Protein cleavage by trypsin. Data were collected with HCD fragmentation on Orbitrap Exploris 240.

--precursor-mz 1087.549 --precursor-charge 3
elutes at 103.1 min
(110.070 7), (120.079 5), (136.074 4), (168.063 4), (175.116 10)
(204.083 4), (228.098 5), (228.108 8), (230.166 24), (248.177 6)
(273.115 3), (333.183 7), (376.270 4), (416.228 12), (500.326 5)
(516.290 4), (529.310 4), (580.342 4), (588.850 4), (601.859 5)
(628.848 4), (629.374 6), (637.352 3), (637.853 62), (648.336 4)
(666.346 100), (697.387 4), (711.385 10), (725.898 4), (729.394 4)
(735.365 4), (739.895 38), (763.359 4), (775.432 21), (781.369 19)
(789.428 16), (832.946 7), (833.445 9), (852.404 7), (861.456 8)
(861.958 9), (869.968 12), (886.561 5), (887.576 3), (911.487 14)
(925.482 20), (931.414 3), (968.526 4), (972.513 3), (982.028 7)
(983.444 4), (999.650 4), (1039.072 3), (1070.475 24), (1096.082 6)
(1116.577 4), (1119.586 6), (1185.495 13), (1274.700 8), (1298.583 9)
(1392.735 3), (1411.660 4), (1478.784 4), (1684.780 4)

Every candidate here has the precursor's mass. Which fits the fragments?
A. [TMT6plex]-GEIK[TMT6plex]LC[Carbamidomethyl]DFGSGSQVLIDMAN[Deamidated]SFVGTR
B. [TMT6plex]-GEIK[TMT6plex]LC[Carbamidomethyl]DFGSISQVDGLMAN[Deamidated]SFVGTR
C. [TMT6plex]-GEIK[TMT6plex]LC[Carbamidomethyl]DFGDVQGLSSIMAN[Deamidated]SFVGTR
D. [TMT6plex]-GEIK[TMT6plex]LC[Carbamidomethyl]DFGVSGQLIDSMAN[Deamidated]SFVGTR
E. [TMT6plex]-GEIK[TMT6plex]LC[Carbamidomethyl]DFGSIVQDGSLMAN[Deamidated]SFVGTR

[TMT6plex]-GEIK[TMT6plex]LC[Carbamidomethyl]DFGVSGQLIDSMAN[Deamidated]SFVGTR, choice D. In terms of matched b and y ions, the counts are 17 for A, 17 for B, 17 for C, 25 for D and 17 for E.

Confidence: confident
Fragment ions: 666.35 = y6; 637.85 = b7(2+); 739.90 = b9(2+); 1070.48 = y10; 230.17 = intact tag; 925.48 = b13(2+); 781.37 = y7; 789.43 = b10(2+); 1185.50 = y11; 416.23 = b2; 711.39 = b8(2+); 175.12 = y1; 861.96 = b12(2+) M+1; 1298.58 = y12; 833.45 = b11(2+) M+1; 861.46 = b12(2+); 1274.70 = b7; 852.40 = y8; 832.95 = b11(2+); 982.03 = b14(2+); 333.18 = y3; 1096.08 = b16(2+); 500.33 = b5(2+); 886.56 = b4; 120.08 = immonium F; 983.44 = y9; 1478.78 = b9; 1411.66 = y13; 763.36 = y7-H2O; 999.65 = b5; 648.34 = y6-H2O; 580.34 = b6(2+); 628.85 = b7-H2O(2+); 529.31 = b3; 273.12 = int(SGQ)